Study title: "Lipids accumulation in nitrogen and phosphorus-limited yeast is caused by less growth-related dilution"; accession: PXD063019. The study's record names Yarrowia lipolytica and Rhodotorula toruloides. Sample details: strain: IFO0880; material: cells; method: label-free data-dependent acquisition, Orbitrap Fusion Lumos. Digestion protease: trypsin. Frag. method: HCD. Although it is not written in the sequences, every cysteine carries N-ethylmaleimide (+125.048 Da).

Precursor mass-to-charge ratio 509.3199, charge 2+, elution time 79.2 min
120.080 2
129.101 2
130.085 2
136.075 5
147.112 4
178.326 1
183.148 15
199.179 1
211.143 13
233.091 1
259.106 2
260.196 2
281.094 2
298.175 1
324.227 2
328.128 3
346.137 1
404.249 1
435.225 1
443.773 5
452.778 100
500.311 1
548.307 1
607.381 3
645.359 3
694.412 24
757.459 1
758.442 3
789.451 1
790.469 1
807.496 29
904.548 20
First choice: LPLSSFLLK 99%
Elemental formula: C50H84N10O12 | Calculated monoisotopic mass: 1016.6270 Da | Bond coverage: 7 of 8 | Precursor neutral mass: 1016.625 Da | Residues the ladder does not order: S5-F6
Labelled peaks: 120.080: immonium F; 129.101: y1-H2O; 130.085: y1-NH3; 147.112: y1; 183.148: a2; 211.143: b2; 260.196: y2; 298.175: PLS internal; 324.227: b3; 404.249: y7^2; 435.225: LSSF internal; 443.773: y8-H2O^2; 452.778: y8^2; 500.311: parent-H2O^2; 607.381: y5; 645.359: b6; 694.412: y6; 758.442: b7; 790.469: y7-NH3; 807.496: y7; 904.548: y8